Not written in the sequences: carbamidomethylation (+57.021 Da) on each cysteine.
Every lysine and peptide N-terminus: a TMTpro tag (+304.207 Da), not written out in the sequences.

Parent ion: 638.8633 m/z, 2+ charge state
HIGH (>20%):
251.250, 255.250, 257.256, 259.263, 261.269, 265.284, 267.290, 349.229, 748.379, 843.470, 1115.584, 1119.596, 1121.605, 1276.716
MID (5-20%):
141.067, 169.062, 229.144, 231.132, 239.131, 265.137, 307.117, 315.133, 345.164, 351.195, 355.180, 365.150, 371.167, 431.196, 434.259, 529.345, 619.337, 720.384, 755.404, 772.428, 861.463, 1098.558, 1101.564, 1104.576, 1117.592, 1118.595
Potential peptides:
1. EANEILQR (prob. 90%)
Modifications: only the fixed ones
Error: +1.0 ppm
Cleavages seen: 5 of 7
Observed mass: 1275.712 Da
Order not fixed by the main ion series: L6-R8
Marked peaks: b1 = 434.259, y4 = 529.345, b3 = 619.337, a4 = 720.384, b4 = 748.379, y6-NH3 = 755.404, y6 = 772.428, y7 = 843.470, b5 = 861.463, precursor = 1276.716

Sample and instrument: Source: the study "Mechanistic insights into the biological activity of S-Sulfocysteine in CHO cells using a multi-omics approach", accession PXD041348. This one is from Cricetulus griseus. Experimental condition: run type: fraction series; strain: CHO-K1 GS; material: cells; extract: tryptic peptides, high pH reversed-phase fraction; fraction: fraction 1. Peptides were generated by digestion with trypsin. Acquisition was done on timsTOF Pro.